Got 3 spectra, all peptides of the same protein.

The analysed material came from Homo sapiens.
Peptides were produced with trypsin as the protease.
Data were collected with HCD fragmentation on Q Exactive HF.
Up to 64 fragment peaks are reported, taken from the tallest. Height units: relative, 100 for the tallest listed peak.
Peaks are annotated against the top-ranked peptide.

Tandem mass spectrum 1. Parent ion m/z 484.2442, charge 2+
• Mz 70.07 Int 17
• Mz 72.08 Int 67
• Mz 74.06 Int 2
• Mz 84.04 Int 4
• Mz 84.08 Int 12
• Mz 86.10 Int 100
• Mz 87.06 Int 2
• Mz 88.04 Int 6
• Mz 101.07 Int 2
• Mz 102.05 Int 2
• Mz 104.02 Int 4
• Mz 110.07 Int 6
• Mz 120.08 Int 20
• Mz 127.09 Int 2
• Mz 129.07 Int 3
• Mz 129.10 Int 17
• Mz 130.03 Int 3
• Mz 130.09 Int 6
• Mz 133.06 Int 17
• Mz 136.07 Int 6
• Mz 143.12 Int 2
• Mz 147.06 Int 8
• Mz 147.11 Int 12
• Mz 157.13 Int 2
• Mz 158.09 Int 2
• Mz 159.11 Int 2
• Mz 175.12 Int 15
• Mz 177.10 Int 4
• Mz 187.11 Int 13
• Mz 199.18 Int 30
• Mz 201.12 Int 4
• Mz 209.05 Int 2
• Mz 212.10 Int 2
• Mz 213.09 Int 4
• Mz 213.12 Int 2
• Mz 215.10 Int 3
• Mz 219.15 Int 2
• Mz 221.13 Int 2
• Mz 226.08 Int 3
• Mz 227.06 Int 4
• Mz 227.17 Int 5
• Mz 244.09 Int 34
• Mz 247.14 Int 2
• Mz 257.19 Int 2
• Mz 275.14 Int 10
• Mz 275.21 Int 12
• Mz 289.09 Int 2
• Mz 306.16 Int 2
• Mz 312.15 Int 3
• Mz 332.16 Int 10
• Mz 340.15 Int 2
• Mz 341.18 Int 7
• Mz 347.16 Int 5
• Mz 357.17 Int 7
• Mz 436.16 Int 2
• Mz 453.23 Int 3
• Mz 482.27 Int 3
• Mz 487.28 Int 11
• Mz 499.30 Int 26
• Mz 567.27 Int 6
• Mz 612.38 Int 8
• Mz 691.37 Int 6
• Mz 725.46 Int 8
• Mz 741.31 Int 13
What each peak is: 175.12 -> y1; 306.16 -> y2; 453.23 -> y3; 567.27 -> y4; 741.31 -> y5; 227.17 -> b2; 158.09 -> y1-NH3; 199.18 -> a2; 436.16 -> internal C[Propionamide]NF; 86.10 -> L/I immonium; 87.06 -> N immonium; 120.08 -> F immonium
Top hit: LLC[Propionamide]NFMR
ID confidence: almost certain
Lower-ranked matches: none close
Probable co-eluting peptide: DQLLPNLR (2+, m/z 484.78): 244.09 -> b2; 357.17 -> b3; 499.30 -> y4; 612.38 -> y5; 725.46 -> y6

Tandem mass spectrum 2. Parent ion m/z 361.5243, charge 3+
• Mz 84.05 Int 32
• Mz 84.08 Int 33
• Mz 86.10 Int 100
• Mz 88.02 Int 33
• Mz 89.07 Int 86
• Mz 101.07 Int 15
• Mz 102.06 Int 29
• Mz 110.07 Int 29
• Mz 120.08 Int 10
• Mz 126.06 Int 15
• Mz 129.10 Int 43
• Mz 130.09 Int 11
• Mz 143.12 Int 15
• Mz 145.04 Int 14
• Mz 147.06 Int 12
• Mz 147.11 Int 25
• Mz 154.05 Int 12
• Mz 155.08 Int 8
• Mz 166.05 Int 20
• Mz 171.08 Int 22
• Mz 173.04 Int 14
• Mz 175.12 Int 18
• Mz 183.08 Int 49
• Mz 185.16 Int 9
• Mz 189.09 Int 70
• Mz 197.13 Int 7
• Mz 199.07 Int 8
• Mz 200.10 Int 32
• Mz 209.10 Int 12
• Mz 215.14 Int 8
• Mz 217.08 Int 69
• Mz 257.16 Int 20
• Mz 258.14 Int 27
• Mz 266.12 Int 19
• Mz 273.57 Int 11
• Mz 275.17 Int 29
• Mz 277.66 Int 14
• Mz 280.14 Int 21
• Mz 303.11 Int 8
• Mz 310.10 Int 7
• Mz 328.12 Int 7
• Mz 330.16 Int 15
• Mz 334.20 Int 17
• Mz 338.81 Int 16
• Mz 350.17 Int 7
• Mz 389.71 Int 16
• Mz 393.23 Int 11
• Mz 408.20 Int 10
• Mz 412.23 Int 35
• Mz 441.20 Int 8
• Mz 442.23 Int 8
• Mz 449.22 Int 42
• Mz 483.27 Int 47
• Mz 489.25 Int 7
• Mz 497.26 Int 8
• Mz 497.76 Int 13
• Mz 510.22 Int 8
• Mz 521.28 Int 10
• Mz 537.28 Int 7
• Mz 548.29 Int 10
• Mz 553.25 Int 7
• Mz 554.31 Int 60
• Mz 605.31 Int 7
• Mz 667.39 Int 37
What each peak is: 147.11 -> y1; 275.17 -> y2; 412.23 -> y3; 483.27 -> y4; 554.31 -> y5; 277.66 -> y5++; 667.39 -> y6; 334.20 -> y6++; 442.23 -> y8++; 200.10 -> b2; 129.10 -> y1-H2O; 130.09 -> y1-NH3; 257.16 -> y2-H2O; 258.14 -> y2-NH3; 537.28 -> y5-NH3; 389.71 -> y7-H2O++; 497.26 -> y9-H2O++; 497.76 -> y9-NH3++; 183.08 -> b2-NH3; 280.14 -> internal AAH; 330.16 -> internal SEL; 393.23 -> internal LAAH; 408.20 -> internal AAHQ; 84.05 -> E-H2O immonium; 84.08 -> K-NH3 immonium; 86.10 -> L/I immonium; 101.07 -> Q immonium; 102.06 -> E immonium; 110.07 -> H immonium
Top hit: AQSELAAHQK
ID confidence: almost certain
Lower-ranked matches: none close

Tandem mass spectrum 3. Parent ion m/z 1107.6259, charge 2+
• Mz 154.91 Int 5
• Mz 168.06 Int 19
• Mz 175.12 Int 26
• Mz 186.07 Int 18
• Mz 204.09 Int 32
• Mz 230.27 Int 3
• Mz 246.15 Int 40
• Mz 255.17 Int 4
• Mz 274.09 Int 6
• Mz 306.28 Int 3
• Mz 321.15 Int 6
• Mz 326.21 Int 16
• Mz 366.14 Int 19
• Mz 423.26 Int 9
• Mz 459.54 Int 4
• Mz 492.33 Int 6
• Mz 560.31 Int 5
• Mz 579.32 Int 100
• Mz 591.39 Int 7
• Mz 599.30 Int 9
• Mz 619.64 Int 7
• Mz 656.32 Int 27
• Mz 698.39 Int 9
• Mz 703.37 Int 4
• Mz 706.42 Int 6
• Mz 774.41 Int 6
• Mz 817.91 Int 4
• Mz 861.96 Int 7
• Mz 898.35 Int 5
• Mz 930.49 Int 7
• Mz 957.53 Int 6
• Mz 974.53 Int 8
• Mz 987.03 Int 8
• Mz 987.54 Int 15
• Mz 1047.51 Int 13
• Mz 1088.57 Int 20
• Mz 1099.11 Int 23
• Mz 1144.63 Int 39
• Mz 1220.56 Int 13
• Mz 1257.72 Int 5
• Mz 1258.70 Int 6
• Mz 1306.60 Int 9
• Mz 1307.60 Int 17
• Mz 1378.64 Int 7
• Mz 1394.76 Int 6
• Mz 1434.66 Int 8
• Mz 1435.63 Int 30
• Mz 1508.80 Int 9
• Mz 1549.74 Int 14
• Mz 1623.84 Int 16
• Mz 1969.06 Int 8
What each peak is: 175.12 -> y1; 246.15 -> y2; 703.37 -> y7; 774.41 -> y8; 974.53 -> y10; 1144.63 -> y12; 1257.72 -> y13; 1394.76 -> y14; 1508.80 -> y15; 1623.84 -> y16; 861.96 -> y17++; 930.49 -> y18++; 987.03 -> y19++; 492.33 -> b4; 591.39 -> b5; 706.42 -> b6; 957.53 -> b8; 1969.06 -> b19; 1099.11 -> precursor-NH3++; 987.54 -> y19++ isotope
Top hit: KILHVDNHIGISIAGLTADAR
ID confidence: almost certain
Lower-ranked matches: none close

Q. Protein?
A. Proteasome subunit alpha type-1 (PSMA1, P25786).

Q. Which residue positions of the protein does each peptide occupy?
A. AQSELAAHQK (52-61), KILHVDNHIGISIAGLTADAR (62-82), LLCNFMR (83-89).

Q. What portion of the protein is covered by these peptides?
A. 38 of the 263 residues, or 14%.